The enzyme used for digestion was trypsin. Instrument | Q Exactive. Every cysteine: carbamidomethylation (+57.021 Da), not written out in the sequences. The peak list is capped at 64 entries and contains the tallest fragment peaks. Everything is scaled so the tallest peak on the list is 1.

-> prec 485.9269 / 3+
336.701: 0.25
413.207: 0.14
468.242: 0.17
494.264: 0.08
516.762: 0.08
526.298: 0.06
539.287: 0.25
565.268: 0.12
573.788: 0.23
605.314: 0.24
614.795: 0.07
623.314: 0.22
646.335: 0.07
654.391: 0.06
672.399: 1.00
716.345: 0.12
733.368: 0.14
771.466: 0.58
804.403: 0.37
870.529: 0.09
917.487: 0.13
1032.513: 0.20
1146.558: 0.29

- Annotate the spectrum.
  468.242 [y4] | 605.314 [y5] | 733.368 [y6] | 804.403 [y7] | 917.487 [y8] | 1032.513 [y9] | 516.762 [y9^2] | 1146.558 [y10] | 573.788 [y10^2] | 623.314 [y11^2] | 539.287 [b5] | 716.345 [y6-NH3] | 565.268 [y10-NH3^2] | 614.795 [y11-NH3^2] | 646.335 [b12-H2O^2]

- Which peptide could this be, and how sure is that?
  * PLVNDLAQHYTGK | near certain

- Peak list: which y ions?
  y4, y5, y6, y7, y8, y9, y10 and y11.

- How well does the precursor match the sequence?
  The error is +4.9 ppm, given a calculated m/z of 485.9245.

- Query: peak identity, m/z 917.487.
  Ion: y8. m/z: 917.487. Corresponds to the last 8 residues (LAQHYTGK), charge 1+.

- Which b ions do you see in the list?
  b5.